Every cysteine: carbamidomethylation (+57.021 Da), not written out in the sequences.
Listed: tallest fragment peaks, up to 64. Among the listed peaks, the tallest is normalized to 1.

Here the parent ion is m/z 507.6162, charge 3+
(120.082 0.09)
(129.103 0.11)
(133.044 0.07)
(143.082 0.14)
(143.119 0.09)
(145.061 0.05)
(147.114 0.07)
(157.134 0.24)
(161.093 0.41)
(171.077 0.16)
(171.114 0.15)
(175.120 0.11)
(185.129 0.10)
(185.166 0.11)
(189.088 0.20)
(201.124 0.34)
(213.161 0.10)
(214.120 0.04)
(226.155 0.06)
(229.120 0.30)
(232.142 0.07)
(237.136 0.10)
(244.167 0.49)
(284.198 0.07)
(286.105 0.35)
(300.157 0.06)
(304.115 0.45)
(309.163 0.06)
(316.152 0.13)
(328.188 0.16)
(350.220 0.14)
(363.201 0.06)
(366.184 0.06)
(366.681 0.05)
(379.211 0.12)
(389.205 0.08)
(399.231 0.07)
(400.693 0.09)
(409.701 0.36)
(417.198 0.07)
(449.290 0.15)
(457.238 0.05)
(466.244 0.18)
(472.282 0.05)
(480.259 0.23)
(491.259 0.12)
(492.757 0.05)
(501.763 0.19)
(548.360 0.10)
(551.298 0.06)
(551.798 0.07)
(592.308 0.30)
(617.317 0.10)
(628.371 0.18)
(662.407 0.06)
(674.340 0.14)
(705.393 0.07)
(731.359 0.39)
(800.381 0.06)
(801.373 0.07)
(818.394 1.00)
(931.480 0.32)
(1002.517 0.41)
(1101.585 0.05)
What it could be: {"VHIVVNCAGVLDPK": 0.90}
Chemical formula: C67H113N19O19S
Calculated mass: 1519.8181 Da
Precursor mass error: +5.7 ppm
Share of listed intensity explained: 15%
Backbone bonds with an ion: 9 of 13
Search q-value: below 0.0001
Residues whose order the peaks leave open: V1-H2, C7-A8, G9-V10, L11-D12
Assignments:
y1	147.114
y2	244.167
y4	472.282
y6	628.371
b2	237.136
b3	350.220
b4	449.290
b5	548.360
b6	662.407
y1-H2O	129.103
y2-H2O	226.155
immonium C(cam)	133.044

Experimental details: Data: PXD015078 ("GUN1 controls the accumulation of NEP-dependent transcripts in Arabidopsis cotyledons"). The sample material stems from Arabidopsis thaliana. Conditions of this sample: strain: Col-0; genotype: wild type; material: seedlings (cotyledons); treatment: lincomycin; time: 6 days after sowing; extract: soluble protein fraction. The digestion used trypsin. Acquired on Q Exactive.